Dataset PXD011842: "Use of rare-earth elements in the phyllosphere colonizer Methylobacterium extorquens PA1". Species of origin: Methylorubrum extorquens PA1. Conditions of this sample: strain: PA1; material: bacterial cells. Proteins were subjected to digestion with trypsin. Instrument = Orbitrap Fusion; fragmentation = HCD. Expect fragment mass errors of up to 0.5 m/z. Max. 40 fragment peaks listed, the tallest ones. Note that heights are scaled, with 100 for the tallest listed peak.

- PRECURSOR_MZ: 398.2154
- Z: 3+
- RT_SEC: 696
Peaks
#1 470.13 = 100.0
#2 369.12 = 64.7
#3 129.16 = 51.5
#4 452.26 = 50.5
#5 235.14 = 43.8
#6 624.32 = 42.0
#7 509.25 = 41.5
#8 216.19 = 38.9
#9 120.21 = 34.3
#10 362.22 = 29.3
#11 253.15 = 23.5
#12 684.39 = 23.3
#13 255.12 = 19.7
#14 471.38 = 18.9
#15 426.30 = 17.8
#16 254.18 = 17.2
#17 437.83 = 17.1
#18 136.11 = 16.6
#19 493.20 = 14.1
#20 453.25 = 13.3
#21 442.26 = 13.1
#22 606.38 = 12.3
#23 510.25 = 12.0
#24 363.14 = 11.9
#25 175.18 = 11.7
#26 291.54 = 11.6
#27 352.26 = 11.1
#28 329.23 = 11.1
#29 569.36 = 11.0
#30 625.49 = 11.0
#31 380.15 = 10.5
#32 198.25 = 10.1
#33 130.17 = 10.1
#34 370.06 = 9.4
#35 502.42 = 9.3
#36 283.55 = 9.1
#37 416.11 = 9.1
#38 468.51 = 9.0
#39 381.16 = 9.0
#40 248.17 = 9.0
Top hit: RPDTVDFSKK
ID confidence: 99%
Modifications: none | Error: -0.3 ppm | Matched intensity: 60% | Cleavages seen: 4 of 9 | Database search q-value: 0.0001 | Protein: Amidinotransferase (gatm, A0A1S1P0T0) | Location: 120-129 | Organism: Methylorubrum extorquens | Precursor neutral mass: 1191.624 Da
Peak identities: 470.13 (b4 or y8++), 369.12 (b3), 129.16 (a1 or y1-H2O), 452.26 (b4-H2O), 624.32 (y5), 509.25 (y4), 120.21 (Imm-F), 362.22 (y3), 684.39 (b6), 255.12 (y4++), 453.25 (b4-H2O isotope), 442.26 (a4), 510.25 (y4 isotope), 569.36 (b5), 625.49 (y5 isotope), 370.06 (b3 isotope), 416.11 (b7++)